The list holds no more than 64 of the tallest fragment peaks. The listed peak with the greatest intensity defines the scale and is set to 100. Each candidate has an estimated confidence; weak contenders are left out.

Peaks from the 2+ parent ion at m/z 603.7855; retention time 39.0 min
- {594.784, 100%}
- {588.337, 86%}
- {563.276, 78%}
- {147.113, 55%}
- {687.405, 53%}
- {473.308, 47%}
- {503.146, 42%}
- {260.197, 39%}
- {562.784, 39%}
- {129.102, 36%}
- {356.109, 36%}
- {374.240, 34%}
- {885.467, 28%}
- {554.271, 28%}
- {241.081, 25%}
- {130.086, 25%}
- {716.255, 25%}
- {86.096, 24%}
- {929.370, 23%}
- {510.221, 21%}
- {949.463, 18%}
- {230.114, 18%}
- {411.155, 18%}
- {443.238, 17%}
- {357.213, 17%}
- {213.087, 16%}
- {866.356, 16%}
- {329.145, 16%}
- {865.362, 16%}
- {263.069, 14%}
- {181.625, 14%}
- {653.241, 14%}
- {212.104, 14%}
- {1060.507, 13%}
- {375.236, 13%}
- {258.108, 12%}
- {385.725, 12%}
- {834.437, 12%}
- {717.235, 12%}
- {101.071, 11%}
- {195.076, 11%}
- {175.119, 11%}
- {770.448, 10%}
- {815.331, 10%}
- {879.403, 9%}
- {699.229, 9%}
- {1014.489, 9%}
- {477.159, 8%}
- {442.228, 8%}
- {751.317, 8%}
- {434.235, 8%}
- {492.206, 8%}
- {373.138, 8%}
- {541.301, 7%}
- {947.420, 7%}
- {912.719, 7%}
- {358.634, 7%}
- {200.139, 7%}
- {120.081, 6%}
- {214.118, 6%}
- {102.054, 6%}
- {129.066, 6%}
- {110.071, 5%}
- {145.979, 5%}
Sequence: QEDM[Oxidation]VDVNLK
Posterior probability: 99%
Other possibilities: n/a
PTMs: oxidation on M4
Elemental formula: C49H83N13O20S
Theoretical neutral mass: 1205.5598 Da
Precursor mass error: -2.8 ppm
Explained intensity: 65%
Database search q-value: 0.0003
Precursor neutral mass: 1205.556 Da
Residues whose order the peaks leave open: Q1-E2
Peak assignments: 86.096 [L/I immonium], 101.071 [a1], 102.054 [E immonium], 129.102 [y1-H2O], 130.086 [y1-NH3], 147.113 [y1], 214.118 [int. VN], 230.114 [a2], 241.081 [b2-NH3], 258.108 [b2], 260.197 [y2], 263.069 [int. DM[Oxidation]], 329.145 [int. DVN], 356.109 [b3-NH3], 357.213 [y3-NH3], 373.138 [b3], 374.240 [y3], 442.228 [int. DVNL], 473.308 [y4], 503.146 [b4-NH3], 588.337 [y5], 594.784 [precursor-H2O(2+)], 687.405 [y6], 716.255 [b6-H2O], 717.235 [b6-NH3], 815.331 [b7-H2O], 834.437 [y7], 885.467 [y8-CH4SO], 929.370 [b8-H2O], 949.463 [y8], 1060.507 [y9-H2O]

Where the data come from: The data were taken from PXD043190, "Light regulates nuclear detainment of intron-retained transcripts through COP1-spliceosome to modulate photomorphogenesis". The specimen is from Arabidopsis thaliana. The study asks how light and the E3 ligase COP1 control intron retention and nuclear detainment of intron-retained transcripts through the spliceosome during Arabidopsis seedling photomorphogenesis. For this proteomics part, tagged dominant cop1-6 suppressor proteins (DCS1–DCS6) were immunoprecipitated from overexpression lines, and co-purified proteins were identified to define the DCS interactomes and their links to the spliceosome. Sample details: genotype: DCS2 overexpression (YFP tag); treatment: immunoprecipitation bait DCS2 (YFP tag). enzyme=trypsin. The peptide ions were fragmented by HCD; the mass spectrometer was Orbitrap Fusion.